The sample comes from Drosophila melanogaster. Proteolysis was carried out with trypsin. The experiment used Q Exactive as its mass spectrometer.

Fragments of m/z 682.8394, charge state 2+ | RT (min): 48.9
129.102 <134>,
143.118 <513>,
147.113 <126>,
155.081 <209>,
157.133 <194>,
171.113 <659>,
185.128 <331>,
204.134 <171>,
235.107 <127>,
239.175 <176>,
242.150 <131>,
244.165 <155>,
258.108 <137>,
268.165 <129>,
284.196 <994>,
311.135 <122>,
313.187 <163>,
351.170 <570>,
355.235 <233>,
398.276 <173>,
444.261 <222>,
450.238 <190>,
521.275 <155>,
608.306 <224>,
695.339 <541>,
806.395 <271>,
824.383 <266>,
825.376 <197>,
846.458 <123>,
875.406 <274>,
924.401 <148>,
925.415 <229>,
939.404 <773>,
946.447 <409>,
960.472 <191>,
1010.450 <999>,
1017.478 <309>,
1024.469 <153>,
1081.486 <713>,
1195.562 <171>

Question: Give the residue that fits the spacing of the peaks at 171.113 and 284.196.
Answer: The gap is 113.083, which matches leucine or isoleucine (L/I), residue mass 113.084.

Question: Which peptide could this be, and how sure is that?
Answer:
* GILAADESSAVM[Oxidation]GK: very strong

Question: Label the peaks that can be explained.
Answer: 129.102: y1-H2O, 143.118: a2, 147.113: y1, 157.133: int LA-CO, 171.113: b2, 185.128: int LA, 204.134: y2, 258.108: int AAD, 284.196: b3, 351.170: y3, 355.235: b4, 450.238: y4, 521.275: y5, 608.306: y6, 695.339: y7, 824.383: y8, 875.406: y9-CH4SO, 939.404: y9, 946.447: y10-CH4SO, 1010.450: y10, 1017.478: y11-CH4SO, 1081.486: y11